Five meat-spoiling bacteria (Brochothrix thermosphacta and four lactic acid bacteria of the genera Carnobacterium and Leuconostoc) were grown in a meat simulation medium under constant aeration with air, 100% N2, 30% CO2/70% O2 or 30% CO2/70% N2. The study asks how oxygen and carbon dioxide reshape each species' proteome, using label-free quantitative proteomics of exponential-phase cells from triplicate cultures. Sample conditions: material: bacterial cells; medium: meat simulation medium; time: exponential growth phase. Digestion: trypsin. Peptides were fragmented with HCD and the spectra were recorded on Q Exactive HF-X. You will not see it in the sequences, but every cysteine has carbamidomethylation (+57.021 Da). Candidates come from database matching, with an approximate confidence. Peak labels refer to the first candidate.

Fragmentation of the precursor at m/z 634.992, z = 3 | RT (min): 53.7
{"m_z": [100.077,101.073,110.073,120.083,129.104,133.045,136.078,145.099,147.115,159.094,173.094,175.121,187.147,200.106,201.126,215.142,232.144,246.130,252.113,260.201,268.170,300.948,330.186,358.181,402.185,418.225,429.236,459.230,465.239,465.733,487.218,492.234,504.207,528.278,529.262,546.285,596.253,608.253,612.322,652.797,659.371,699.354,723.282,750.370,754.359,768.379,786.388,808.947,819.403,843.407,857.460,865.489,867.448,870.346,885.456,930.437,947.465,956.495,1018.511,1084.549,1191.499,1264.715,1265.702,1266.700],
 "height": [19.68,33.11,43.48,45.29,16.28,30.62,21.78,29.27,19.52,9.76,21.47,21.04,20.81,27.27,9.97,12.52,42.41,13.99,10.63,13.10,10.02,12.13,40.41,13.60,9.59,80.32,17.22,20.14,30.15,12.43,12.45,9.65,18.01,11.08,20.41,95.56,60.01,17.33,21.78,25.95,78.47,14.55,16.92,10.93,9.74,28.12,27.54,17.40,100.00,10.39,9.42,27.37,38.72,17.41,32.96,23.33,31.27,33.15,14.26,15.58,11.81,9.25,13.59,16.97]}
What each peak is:
- imm Q, 101.073
- imm H, 110.073
- imm F, 120.083
- imm C(cam), 133.045
- imm W, 159.094
- y1, 175.121
- internal AQ, 200.106
- a2, 201.126
- y2, 232.144
- y5 2+, 330.186
- internal QCL, 402.185
- y3, 418.225
- y4-H2O, 528.278
- y4-NH3, 529.262
- y4, 546.285
- b5, 612.322
- y5, 659.371
- b6, 699.354
- b7-H2O, 768.379
- b7, 786.388
- y6, 819.403
- a8, 857.460
- b8-H2O, 867.448
- b8, 885.456
- y7-NH3, 930.437
- y7, 947.465
- b9, 956.495
- y8, 1018.511
- b10, 1084.549
Best hit: IDVHFSSVAQCLQWGR
Assignment confidence: 0.99
Formula: C84H127N25O24S; Calculated monoisotopic mass: 1901.9207 Da; Bonds covered: 11 of 15; Protein's organism: Carnobacterium divergens